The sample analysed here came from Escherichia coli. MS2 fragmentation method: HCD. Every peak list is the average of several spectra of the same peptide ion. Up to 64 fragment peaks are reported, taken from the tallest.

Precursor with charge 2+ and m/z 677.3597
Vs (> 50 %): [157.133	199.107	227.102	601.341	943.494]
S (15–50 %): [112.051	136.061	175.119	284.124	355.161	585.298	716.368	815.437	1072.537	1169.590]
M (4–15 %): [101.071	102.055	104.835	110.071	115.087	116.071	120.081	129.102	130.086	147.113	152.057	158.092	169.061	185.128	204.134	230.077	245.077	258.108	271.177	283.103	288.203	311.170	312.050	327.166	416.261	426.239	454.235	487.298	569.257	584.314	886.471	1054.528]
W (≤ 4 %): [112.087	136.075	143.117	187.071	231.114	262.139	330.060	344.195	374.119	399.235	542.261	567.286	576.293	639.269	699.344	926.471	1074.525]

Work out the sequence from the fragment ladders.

A neutral mass of 1352.705 Da follows from the precursor at m/z 677.3597 with charge 2+.

The y ladder begins at 19.018 (water plus a proton) and is read from the C-terminus:
y1 175.119: +156.101 = R
y2 288.203: +113.084 = L/I
y4 487.298: +199.095 = perhaps A + Q (order unknown)
y5 601.341: +114.043 = N
y6 716.368: +115.027 = D
y7 815.437: +99.069 = V
y8 886.471: +71.034 = A
y9 943.494: +57.023 = G
y10 1072.537: +129.043 = E
y11 1169.590: +97.053 = P
The whole peptide (MH+) lies 184.12 above the last y ion, matching perhaps A + L/I (order unknown)

What the steps support is [184.12 Da]PEGAVDN[199.095 Da]LR; they leave the rest open. Read L as L or I.

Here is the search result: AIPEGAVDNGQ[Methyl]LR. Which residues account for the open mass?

184.12 Da is AI, whose residues add up to 184.121.
199.095 Da is GQ[Methyl], whose residues add up to 199.096.
Its calculated mass is 1352.705 Da, and the precursor gives 1352.705.

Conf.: high
Annotated peaks: y1 +R = 175.119, y2 +L = 288.203, y4 +GQ[Methyl] = 487.298, y5 +N = 601.341, y6 +D = 716.368, y7 +V = 815.437, y8 +A = 886.471, y9 +G = 943.494, y10 +E = 1072.537, y11 +P = 1169.590, y11++ = 585.298, b2 +AI = 185.128, y1-NH3 = 158.092, y2-NH3 = 271.177, y5-NH3 = 584.314, y6-NH3 = 699.344, y9-NH3 = 926.471, y10-H2O = 1054.528, y11-H2O++ = 576.293, a2 = 157.133, int(EG-H2O) = 169.061, int(EG) = 187.071, int(PE-CO) = 199.107, int(PE) = 227.102, int(DN) = 230.077, int(EGA) = 258.108, int(PEG) = 284.124, int(PEGA) = 355.161, int(PEGAV) = 454.235, int(PEGAVD) = 569.257, Imm-E = 102.055, Imm-R-NH3 = 112.087